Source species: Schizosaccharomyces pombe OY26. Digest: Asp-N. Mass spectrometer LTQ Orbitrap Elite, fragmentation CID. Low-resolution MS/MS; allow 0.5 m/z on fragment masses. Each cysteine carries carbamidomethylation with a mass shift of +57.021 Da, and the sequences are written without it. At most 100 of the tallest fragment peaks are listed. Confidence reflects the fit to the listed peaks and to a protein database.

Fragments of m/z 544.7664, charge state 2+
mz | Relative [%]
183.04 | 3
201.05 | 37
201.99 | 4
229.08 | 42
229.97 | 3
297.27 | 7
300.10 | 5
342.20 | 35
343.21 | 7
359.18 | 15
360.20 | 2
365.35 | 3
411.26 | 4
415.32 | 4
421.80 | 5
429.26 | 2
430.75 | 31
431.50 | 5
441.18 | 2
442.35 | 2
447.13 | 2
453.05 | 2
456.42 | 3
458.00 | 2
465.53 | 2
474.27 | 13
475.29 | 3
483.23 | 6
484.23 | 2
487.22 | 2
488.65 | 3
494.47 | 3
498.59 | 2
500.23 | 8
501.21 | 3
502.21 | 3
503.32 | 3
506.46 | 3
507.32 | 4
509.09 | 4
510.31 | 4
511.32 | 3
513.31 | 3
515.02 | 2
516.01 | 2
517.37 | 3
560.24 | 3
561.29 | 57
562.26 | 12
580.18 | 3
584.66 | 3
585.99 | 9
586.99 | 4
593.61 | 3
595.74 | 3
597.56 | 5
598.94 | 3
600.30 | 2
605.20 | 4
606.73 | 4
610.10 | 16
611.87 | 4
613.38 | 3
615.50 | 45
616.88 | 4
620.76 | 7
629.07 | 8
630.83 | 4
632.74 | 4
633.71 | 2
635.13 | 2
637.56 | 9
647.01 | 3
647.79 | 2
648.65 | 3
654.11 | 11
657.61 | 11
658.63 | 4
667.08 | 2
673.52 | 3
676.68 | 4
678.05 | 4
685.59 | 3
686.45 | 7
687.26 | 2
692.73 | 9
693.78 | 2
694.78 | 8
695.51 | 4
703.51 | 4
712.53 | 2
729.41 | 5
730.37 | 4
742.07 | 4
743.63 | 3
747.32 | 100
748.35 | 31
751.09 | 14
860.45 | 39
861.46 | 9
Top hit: DLLWSDPDK - very high
Formula: C49H73N11O17
Theoretical neutral mass: 1087.5186 Da
Backbone bonds with an ion: 5 of 8
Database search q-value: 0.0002
Neutral mass: 1087.518 Da
Residues whose order the peaks leave open: D1-L2, P7-K9
Peaks accounted for:
747.32 y6
561.29 y5
229.08 b2
860.45 y7
201.05 a2
342.20 b3
748.35 y6 M+1
430.75 y7²⁺
359.18 y3
474.27 y4
562.26 y5 M+1
861.46 y7 M+1
475.29 y4 M+1
360.20 y3 M+1